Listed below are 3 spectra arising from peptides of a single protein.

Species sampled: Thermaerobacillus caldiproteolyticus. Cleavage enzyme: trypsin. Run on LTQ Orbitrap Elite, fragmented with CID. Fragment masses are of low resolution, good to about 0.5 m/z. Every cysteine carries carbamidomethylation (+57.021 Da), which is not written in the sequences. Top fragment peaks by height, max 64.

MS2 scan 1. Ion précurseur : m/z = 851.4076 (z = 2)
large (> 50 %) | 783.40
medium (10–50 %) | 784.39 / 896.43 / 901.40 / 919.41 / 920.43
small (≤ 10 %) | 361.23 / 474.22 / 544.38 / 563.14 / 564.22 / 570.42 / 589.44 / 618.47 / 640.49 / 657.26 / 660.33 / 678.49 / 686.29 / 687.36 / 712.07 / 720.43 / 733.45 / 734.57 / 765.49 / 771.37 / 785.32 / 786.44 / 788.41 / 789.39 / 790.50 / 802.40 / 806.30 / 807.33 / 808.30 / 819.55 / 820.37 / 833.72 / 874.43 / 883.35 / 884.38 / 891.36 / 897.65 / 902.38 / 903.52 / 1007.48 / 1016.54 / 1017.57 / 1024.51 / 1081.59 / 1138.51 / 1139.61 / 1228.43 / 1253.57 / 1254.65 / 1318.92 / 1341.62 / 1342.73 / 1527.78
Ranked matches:
  VYGEDGGQLPPDIADR (very high)
Fragment matches: 361.23 y3; 474.22 y4; 564.22 b5; 618.47 y12-H2O++; 686.29 y6; 720.43 y14++; 783.40 y7; 784.39 y7 isotope; 788.41 b8-H2O; 789.39 b8-NH3; 790.50 b8-NH3 isotope; 806.30 b8; 807.33 b8 isotope; 891.36 a9; 896.43 y8; 901.40 b9-H2O; 919.41 b9; 920.43 b9 isotope; 1016.54 b10; 1017.57 b10 isotope; 1024.51 y9; 1081.59 y10; 1138.51 y11; 1139.61 y11 isotope; 1253.57 y12; 1254.65 y12 isotope; 1341.62 b13; 1342.73 b13 isotope

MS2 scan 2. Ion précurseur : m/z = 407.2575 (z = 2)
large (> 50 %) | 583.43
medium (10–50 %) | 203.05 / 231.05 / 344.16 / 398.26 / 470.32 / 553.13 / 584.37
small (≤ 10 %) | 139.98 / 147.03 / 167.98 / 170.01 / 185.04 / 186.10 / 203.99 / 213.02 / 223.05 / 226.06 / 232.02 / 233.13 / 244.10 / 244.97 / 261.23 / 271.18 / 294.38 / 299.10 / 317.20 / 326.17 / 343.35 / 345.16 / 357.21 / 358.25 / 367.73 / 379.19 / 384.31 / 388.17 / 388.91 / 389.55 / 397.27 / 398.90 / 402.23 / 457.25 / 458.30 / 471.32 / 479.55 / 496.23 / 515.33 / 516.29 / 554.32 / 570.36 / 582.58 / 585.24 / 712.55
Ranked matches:
  TEIILPK (very high)
Fragment matches: 147.03 y1; 203.05 a2; 231.05 b2; 244.10 y2; 344.16 b3; 357.21 y3; 358.25 y3 isotope; 398.26 precursor-H2O++; 457.25 b4; 458.30 b4 isotope; 470.32 y4; 471.32 y4 isotope; 570.36 b5; 583.43 y5; 584.37 y5 isotope; 712.55 y6

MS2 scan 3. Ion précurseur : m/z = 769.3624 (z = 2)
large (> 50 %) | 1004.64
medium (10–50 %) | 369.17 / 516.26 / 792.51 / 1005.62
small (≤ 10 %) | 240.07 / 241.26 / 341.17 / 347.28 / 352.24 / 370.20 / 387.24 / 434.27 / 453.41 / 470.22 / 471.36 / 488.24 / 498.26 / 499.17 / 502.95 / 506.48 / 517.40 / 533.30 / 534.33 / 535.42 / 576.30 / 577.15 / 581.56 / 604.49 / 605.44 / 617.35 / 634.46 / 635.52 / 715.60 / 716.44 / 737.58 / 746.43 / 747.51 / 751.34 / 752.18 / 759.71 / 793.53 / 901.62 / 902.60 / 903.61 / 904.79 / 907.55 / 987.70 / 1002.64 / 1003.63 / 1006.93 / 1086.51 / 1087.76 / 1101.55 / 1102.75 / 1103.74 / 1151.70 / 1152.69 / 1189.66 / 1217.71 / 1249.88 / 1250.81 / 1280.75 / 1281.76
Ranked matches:
  EQEFPDPNFSTVK (very high)
Fragment matches: 240.07 b2-H2O; 369.17 b3-H2O; 387.24 b3; 434.27 y4; 502.95 y9++; 516.26 b4-H2O; 534.33 b4; 535.42 b4 isotope; 576.30 y10++; 581.56 y5; 746.43 b6; 792.51 y7; 793.53 y7 isotope; 907.55 y8; 1004.64 y9; 1005.62 y9 isotope; 1151.70 y10; 1152.69 y10 isotope; 1280.75 y11; 1281.76 y11 isotope

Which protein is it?
Phosphoglucomutase (HNR31_001492, A0A7W0BZR6).

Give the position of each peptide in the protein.
VYGEDGGQLPPDIADR (157-172), EQEFPDPNFSTVK (262-274), TEIILPK (512-518).

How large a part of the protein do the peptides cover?
36 out of 583 residues (6%).